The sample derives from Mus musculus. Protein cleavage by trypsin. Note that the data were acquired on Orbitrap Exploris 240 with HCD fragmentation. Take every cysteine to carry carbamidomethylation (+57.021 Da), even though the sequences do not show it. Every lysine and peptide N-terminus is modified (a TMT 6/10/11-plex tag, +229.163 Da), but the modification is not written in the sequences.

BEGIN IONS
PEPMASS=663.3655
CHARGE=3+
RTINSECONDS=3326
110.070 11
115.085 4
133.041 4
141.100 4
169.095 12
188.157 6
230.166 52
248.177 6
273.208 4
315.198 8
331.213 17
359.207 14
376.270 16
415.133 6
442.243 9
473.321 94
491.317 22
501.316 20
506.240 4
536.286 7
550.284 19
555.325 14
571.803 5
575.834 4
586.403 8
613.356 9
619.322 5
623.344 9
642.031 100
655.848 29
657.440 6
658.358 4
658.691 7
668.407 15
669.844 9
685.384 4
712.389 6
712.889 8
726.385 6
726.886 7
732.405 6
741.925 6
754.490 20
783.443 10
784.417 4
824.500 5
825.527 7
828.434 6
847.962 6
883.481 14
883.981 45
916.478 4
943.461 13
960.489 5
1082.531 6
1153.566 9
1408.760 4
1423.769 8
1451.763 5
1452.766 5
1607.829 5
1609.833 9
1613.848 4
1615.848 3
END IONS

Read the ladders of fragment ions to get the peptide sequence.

Given a precursor m/z of 663.3655 and a charge of 3+, the neutral mass equals 1987.075 Da.

The y ions, taken from the C-terminus, build up from water plus a proton (19.018):
y1 376.270: +357.252 = K(+229.16)
y2 473.321: +97.051 = P
y3 586.403: +113.082 = L/I
y4 657.440: +71.037 = A
y5 754.490: +97.050 = P
y6 825.527: +71.037 = A
From the last y ion up to MH+: 1162.55 = an unassigned stretch

b series, read from the N-terminus, beginning at a proton (1.007):
b1 359.207: +358.200 = E with the terminal +229.16
b2 506.240: +147.033 = M(+15.99)
b3 619.322: +113.082 = L/I
b4 732.405: +113.083 = L/I

The complement of y 825.527 lies 431.16 from b 732.405: an unassigned stretch

Combined: EM(ox)LL(431.16 Da)APALPK. These steps give only the mass of each gap. Mass does not tell L from I, so L stands for either.

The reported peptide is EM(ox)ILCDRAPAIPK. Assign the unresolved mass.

431.16 = C(cam)DR (calculated 431.159)
Calculated mass 1987.100 Da; observed 1987.075 Da.

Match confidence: 0.99
Annotated peaks: 133.041 [immonium C(cam)] | 230.166 [intact tag] | 331.213 [a1] | 359.207 [b1] | 376.270 [y1] | 442.243 [b2-CH4SO] | 473.321 [y2] | 491.317 [y7^2] | 506.240 [b2] | 555.325 [b3-CH4SO] | 586.403 [y3] | 619.322 [b3] | 642.031 [precursor-CH4SO^3] | 657.440 [y4] | 668.407 [b4-CH4SO] | 685.384 [y10^2] | 732.405 [b4] | 741.925 [y11^2] | 754.490 [y5] | 825.527 [y6] | 828.434 [b5-CH4SO] | 943.461 [b6-CH4SO] | 1451.763 [b11-CH4SO] | 1452.766 [b11-CH4SO 13C]